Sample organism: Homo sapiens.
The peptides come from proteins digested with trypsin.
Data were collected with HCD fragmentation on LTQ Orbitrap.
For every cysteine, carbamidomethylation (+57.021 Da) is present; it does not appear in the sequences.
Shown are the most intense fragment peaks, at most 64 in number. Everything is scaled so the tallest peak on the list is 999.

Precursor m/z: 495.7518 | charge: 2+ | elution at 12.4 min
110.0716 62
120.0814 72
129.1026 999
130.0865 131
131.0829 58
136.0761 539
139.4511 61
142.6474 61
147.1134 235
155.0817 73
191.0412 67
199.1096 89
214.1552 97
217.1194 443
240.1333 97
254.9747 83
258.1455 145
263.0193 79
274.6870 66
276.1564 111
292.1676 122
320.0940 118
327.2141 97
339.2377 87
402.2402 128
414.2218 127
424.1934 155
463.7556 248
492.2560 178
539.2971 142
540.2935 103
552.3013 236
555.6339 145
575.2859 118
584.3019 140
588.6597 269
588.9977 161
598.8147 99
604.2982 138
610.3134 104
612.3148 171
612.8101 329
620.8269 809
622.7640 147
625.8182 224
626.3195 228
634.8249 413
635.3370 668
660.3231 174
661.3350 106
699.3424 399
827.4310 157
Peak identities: y1 147.1134; y2 276.1564; y4 552.3013; y5 699.3424; y6 827.4310; y6^2+ 414.2218; b2 292.1676; y1-H2O 129.1026; y1-NH3 130.0865; y2-H2O 258.1455; parent-CH4SO^2+ 463.7556; M[Oxidation]YL internal 424.1934; Imm-Y 136.0761
Peptide call: YKM[Oxidation]YLEK - 99%
Mods: oxidation on M3 | Chemical formula: C46H71N9O13S | Theoretical neutral mass: 989.4892 Da | Error: -0.2 ppm | Backbone bonds with an ion: 5 of 6 | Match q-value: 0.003 | Protein match: Protein Hook homolog 1 (HOOK1, Q9UJC3) | Residues whose order the peaks leave open: Y4-L5